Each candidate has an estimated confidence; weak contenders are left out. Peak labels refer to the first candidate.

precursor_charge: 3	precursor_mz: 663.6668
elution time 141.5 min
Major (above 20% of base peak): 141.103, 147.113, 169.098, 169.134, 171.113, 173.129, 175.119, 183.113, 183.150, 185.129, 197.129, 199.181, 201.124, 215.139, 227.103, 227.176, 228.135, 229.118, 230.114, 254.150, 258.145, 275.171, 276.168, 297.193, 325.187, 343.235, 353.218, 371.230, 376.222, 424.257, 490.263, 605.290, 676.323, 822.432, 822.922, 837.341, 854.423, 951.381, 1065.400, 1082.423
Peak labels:
147.11  y1
275.17  y3
376.22  y4
490.26  y5
605.29  y6
676.32  y7
951.38  y9
1082.42  y10
201.12  b2
371.23  b4
258.15  y3-NH3
1065.40  y10-NH3
183.11  b2-H2O
353.22  b4-H2O
173.13  a2
343.24  a4
169.13  int(PV-CO)
171.11  int(LG)
197.13  int(PV)
228.14  int(VGA)
230.11  int(TGA)
254.15  int(PVG)
325.19  int(PVGA)
424.26  int(PVGAV)
Rank 1: ISLGLPVGAVMN[Deamidated]C[Carbamidomethyl]ADNTGAK
Confidence: likely
Observed mass: 1987.979 Da

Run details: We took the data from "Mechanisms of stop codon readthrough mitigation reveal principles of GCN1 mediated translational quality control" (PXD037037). The study covers Caenorhabditis elegans and Homo sapiens. The protease used was trypsin. MS instrument: Q Exactive HF | fragmentation: HCD.